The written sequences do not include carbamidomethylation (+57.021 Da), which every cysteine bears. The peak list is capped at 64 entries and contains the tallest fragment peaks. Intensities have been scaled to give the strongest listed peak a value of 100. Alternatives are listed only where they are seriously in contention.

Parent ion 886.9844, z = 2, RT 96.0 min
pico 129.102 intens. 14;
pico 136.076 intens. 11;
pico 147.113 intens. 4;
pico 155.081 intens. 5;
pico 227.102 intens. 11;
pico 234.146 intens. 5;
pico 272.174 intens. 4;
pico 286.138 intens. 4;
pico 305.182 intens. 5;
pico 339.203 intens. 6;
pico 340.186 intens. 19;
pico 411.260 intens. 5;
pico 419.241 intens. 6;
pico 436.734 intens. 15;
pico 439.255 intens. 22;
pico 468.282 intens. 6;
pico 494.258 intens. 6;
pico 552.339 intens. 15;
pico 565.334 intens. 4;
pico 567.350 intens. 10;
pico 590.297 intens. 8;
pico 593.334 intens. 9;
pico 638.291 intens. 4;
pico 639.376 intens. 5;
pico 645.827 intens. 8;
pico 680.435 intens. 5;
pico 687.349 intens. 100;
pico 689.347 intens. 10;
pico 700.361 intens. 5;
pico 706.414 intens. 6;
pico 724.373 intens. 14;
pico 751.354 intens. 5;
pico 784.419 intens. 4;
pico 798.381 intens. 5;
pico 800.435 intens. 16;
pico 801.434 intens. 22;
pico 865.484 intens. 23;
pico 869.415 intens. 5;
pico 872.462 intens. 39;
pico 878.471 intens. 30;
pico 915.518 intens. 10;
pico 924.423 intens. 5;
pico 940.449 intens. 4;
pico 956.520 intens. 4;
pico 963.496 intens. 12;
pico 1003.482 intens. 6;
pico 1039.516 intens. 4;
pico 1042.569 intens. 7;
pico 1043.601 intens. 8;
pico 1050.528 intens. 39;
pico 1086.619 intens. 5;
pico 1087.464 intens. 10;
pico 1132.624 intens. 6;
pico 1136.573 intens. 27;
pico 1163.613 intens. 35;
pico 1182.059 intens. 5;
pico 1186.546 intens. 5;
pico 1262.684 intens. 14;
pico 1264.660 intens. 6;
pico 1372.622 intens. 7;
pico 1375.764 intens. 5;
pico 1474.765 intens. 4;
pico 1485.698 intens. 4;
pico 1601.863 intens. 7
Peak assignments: 147.11 -> y1+ +K, 234.15 -> y2+ +S, 305.18 -> y3+ +A, 590.30 -> y6+ +PGM, 687.35 -> y7+ +P, 800.44 -> y8+ +L, 963.50 -> y9+ +Y, 1050.53 -> y10+ +S, 1163.61 -> y11+ +I, 1262.68 -> y12+ +V, 1375.76 -> y13+ +L, 1601.86 -> y15+ +PE, 801.43 -> y15++, 1086.62 -> b9+, 129.10 -> y1-H2O+, 494.26 -> b4-NH3+, 593.33 -> b5-NH3+, 706.41 -> b6-NH3+, 878.47 -> precursor-NH3++, 155.08 -> PG internal, 227.10 -> PE internal, 340.19 -> PEL internal, 439.26 -> PELV internal, 552.34 -> PELVI internal, 136.08 -> Imm-Y
Match: (+43.01)-KPELVISYLPPGMASK, confident
Theoretical neutral mass: 1771.9542 Da; Share of listed intensity explained: 57%; Organism: Homo sapiens; Observed mass: 1771.954 Da

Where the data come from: Sample origin: Homo sapiens. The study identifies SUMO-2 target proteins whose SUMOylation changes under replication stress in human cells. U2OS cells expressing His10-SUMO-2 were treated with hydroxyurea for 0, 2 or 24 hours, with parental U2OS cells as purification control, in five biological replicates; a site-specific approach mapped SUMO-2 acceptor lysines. Conditions of this sample: strain: U2OS; treatment: hydroxyurea; time: 2 h; extract: His10-SUMO-2 conjugate purification (denaturing). Digestion of the proteins employed trypsin. Fragment ions were generated by HCD.